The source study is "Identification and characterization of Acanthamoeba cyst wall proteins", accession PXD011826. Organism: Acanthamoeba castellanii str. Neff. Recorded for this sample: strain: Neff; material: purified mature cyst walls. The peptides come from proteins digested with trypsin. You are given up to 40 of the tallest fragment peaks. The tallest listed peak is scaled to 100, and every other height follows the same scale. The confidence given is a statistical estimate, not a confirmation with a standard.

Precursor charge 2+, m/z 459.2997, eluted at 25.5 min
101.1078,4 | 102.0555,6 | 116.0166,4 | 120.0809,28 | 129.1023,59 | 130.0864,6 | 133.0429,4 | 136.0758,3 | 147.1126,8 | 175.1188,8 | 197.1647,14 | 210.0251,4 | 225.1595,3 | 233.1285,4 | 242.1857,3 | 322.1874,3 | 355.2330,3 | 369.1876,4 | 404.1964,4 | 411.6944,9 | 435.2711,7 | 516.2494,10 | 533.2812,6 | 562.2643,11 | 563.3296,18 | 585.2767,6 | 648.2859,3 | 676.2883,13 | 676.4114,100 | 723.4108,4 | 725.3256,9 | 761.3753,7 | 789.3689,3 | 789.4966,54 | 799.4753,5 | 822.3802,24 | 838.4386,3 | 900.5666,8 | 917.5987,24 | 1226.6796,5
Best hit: KLIQLFR
Confidence in the match: 99%
PTMs: none; Elemental formula: C44H76N12O9; Precursor mass error: -1.1 ppm; Matched intensity: 51%; Backbone bonds with an ion: 6 of 6; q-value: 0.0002; Protein: Protein kinase domain-containing protein (ACA1_228630, L8H8R5); Residues: 285-291; Measured neutral mass: 916.585 Da; Order not fixed by the main ion series: none
Matched peaks:
a1: 101.1078
imm. F: 120.0809
y1: 175.1188
b2-NH3: 225.1595
b2: 242.1857
y2: 322.1874
int LIQ: 355.2330
y3: 435.2711
y4: 563.3296
y5: 676.4114
y6: 789.4966
parent: 917.5987